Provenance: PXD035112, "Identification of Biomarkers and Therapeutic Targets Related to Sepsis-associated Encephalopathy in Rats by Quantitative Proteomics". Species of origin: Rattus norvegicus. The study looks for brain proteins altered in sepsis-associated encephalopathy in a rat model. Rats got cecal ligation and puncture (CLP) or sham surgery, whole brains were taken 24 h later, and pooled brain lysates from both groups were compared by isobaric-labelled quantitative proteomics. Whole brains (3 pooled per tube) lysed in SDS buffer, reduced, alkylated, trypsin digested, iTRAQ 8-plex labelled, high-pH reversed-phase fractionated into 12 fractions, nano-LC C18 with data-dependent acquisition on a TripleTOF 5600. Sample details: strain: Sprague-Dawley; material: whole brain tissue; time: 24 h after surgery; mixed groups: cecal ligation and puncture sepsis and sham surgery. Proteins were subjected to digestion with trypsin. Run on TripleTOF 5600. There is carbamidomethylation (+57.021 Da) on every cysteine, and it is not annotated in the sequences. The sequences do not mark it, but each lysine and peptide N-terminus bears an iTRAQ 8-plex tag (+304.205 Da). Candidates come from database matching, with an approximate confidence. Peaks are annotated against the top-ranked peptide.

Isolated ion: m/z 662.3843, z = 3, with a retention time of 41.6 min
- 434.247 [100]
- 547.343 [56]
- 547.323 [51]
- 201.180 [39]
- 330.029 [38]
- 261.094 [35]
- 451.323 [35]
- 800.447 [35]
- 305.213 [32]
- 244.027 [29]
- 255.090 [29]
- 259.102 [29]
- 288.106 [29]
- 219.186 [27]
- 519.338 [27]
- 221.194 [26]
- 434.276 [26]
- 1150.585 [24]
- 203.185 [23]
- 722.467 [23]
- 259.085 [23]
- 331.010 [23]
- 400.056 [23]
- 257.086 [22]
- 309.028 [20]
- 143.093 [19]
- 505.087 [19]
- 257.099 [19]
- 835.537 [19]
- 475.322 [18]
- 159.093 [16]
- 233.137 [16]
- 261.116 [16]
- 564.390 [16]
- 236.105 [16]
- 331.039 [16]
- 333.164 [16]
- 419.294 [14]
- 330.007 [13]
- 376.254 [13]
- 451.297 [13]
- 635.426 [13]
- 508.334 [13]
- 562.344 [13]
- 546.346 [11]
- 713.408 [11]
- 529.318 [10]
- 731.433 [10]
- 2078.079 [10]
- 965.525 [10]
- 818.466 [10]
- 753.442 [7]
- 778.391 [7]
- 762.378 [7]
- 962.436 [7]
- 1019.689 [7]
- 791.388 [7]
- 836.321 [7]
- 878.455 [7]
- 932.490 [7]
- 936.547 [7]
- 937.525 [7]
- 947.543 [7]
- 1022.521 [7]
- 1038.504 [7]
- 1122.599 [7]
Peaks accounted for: y1 +K 451.323; y4 +SAL 722.467; b1 +E 434.247; b2 +L 547.343; b4 +PS 731.433; b5 +S 818.466; b6 +F 965.525; b8 +GQ 1150.585; b4-H2O 713.408; b5-H2O 800.447; a2 519.338; intact tag 305.213
Ranked matches:
  ELPSSFGQLSALK [confident]
Modified residues: only the fixed ones | Molecular formula: C76[13C]14H149N21[15N]2O26 | Precursor mass error: -7.2 ppm | Share of listed intensity explained: 29% | Bond coverage: 8 of 12 | Protein match: Leucine-rich repeat-containing protein 57 (Lrrc57, Q5FVI3) | Precursor neutral mass: 1984.131 Da